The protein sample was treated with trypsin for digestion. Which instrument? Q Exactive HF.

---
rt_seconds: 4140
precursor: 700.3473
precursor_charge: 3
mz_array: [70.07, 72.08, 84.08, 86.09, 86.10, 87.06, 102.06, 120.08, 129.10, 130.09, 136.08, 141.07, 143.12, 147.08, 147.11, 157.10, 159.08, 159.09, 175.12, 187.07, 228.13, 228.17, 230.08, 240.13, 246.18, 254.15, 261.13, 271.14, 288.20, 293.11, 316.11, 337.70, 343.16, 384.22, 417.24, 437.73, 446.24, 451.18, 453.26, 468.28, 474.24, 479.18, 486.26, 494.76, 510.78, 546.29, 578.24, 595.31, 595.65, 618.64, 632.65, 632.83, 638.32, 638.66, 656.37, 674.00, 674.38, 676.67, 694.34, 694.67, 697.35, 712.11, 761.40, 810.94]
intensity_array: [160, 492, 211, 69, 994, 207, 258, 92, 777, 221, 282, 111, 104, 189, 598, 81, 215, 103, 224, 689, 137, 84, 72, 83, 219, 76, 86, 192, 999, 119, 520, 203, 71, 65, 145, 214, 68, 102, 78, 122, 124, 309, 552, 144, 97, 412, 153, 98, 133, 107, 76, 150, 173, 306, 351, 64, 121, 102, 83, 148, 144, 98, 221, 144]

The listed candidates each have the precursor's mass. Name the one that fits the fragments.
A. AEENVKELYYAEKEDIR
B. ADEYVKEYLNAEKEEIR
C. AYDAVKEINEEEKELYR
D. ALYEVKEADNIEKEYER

Answer: B, ADEYVKEYLNAEKEEIR. How many b and y ions does each candidate match? 2 for A, 16 for B, 1 for C and 1 for D.

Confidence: 99%
Marked peaks: y1 +R = 175.12; y2 +I = 288.20; y3 +E = 417.24; y4 +E = 546.29; y5 +K = 674.38; y5 2+ = 337.70; y7 2+ +AE = 437.73; y8 2+ +N = 494.76; y10 2+ +YL = 632.83; y11 2+ +E = 697.35; y12 2+ +K = 761.40; y13 2+ +V = 810.94; y14 3+ +Y = 595.31; y16 3+ +DE = 676.67; b2 +AD = 187.07; b3 +E = 316.11; b4 +Y = 479.18; b5 +V = 578.24; y5-H2O = 656.37; a2 = 159.08; a4 = 451.18; parent-H2O 3+ = 694.34; parent-NH3 3+ = 694.67; int LN = 228.13; int VK = 228.17; int EY = 293.11; Imm-V = 72.08; Imm-K-NH3 = 84.08; Imm-L/I = 86.10; Imm-N = 87.06; Imm-E = 102.06; Imm-Y = 136.08; y14 3+ isotope = 595.65